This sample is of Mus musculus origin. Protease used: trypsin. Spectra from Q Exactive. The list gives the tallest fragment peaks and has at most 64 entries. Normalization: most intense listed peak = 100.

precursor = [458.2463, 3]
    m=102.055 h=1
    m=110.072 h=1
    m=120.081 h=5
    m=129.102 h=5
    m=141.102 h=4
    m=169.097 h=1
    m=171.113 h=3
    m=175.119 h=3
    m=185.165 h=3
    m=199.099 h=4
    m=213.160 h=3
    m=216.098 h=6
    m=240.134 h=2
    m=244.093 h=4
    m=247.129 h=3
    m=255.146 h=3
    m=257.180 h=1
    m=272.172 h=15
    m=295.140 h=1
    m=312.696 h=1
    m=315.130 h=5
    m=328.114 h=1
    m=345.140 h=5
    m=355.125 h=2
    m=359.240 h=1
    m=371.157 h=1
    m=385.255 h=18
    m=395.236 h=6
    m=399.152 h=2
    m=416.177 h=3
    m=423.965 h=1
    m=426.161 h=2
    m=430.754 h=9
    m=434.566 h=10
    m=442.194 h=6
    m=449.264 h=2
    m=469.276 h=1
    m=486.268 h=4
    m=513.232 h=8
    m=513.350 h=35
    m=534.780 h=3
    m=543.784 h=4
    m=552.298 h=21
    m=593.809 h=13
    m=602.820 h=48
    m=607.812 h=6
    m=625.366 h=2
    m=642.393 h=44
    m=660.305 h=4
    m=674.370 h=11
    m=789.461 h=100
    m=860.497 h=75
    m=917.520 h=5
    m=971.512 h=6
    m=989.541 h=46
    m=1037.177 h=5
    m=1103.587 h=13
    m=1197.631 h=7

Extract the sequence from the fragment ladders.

Neutral mass 1371.717 Da (precursor m/z 458.2463, 3+).

From a start of water plus a proton (19.018), the y ions read from the C-terminal end:
y1 175.119: +156.101 = R
y2 272.172: +97.053 = P
y3 385.255: +113.083 = L/I
y4 513.350: +128.095 = K
y5 642.393: +129.043 = E
y6 789.461: +147.068 = F
y7 860.497: +71.036 = A
y8 989.541: +129.044 = E
y9 1103.587: +114.046 = N
Taking the last y ion from MH+ leaves 269.14 = a stretch that the mass alone does not identify

Here is the b series, read from the N-terminus and starting from a proton (1.007):
b2 169.097: +168.090 = a gap that could be A + P
b 513.232: +344.135 = a stretch that the mass alone does not identify

Given the precursor mass, the b ion at 169.097 and the y ion at 1103.587 break bonds that are 101.05 apart: T

Combined: {168.090}TNEAFEKLPR. These steps give only the mass of each gap. Leu and Ile weigh the same, so both are written L.

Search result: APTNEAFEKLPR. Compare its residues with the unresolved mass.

- AP: calculated 168.090, observed 168.090
The peptide's calculated mass is 1371.715 Da.

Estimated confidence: 0.99
Fragment annotation: 102.055 is imm. E, 120.081 is imm. F, 141.102 is a2, 169.097 is b2, 175.119 is y1, 216.098 is int. TN, 244.093 is int. NE, 255.146 is y2-NH3, 257.180 is y4++, 272.172 is y2, 312.696 is y5-H2O++, 315.130 is int. NEA, 345.140 is int. TNE, 385.255 is y3, 395.236 is y6++, 416.177 is int. TNEA, 430.754 is y7++, 434.566 is y11+++, 442.194 is int. PTNE, 486.268 is y8-H2O++, 513.232 is b5, 513.350 is y4, 543.784 is y9-NH3++, 552.298 is y9++, 593.809 is y10-H2O++, 602.820 is y10++, 625.366 is y5-NH3, 642.393 is y5, 789.461 is y6, 860.497 is y7, 989.541 is y8, 1103.587 is y9